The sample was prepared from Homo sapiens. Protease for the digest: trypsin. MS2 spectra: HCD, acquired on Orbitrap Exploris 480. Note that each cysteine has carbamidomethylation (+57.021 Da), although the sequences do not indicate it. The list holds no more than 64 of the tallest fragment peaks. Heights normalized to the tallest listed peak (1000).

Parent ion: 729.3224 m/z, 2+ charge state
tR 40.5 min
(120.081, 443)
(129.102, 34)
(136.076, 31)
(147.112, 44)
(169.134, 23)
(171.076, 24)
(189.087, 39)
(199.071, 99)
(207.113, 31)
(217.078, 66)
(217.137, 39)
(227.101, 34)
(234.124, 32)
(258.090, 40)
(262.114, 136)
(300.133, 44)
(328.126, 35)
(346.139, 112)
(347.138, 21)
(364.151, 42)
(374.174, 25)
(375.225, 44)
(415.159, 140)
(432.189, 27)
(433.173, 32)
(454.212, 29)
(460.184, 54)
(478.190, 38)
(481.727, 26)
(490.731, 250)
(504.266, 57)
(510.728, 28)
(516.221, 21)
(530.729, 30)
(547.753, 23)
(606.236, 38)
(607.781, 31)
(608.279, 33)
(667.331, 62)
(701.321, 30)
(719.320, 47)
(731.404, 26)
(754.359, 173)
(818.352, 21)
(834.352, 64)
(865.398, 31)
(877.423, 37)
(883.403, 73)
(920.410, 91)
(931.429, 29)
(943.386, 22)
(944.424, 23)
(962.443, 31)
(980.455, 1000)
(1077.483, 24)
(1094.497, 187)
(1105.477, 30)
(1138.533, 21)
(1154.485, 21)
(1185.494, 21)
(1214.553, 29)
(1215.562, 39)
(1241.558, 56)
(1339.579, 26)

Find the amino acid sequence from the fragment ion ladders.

Taking the precursor at m/z 729.3224 with its charge of 2+, we get a neutral mass of 1456.630 Da.

y ions read from the C-terminal end; the starting point is water plus a proton (19.018):
y1 147.112: +128.094 = K
y3 375.225: +228.113 = maybe D + L/I, or E + V, or M + P; order not shown
y4 504.266: +129.041 = E
y5 667.331: +163.065 = Y
y6 754.359: +87.028 = S
y7 883.403: +129.044 = E
y8 980.455: +97.052 = P
y9 1094.497: +114.042 = N
y10 1241.558: +147.061 = F
Subtract the last y ion from the whole peptide (MH+): 216.08 = maybe D + T, or E + S; order not shown

From the N-terminus, the b series, with one proton (1.007) as its origin:
b2 217.078: +216.071 = maybe D + T, or E + S; order not shown
b3 364.151: +147.073 = F
b4 478.190: +114.039 = N

That gives <216.071>FNPESYE<228.113>K; these steps do not settle the rest.

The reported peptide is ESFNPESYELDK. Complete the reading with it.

Gap 216.071 -> ES (216.075)
Gap 228.113 -> LD (228.111)
The whole peptide comes to 1456.636 Da, against 1456.630 measured.

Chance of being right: 99%
Ion assignments: y1 at 147.112, y3 at 375.225, y4 at 504.266, y5 at 667.331, y6 at 754.359, y7 at 883.403, y8 at 980.455, y8++ at 490.731, y9 at 1094.497, y9++ at 547.753, y10 at 1241.558, b2 at 217.078, b3 at 364.151, b4 at 478.190, y1-H2O at 129.102, y7-H2O at 865.398, y8-H2O at 962.443, y8-H2O++ at 481.727, y9-NH3 at 1077.483, b2-H2O at 199.071, b3-H2O at 346.139, b4-H2O at 460.184, a2 at 189.087, PE internal at 227.101, PESYE internal at 606.236, PESYEL internal at 719.320, Imm-F at 120.081, Imm-Y at 136.076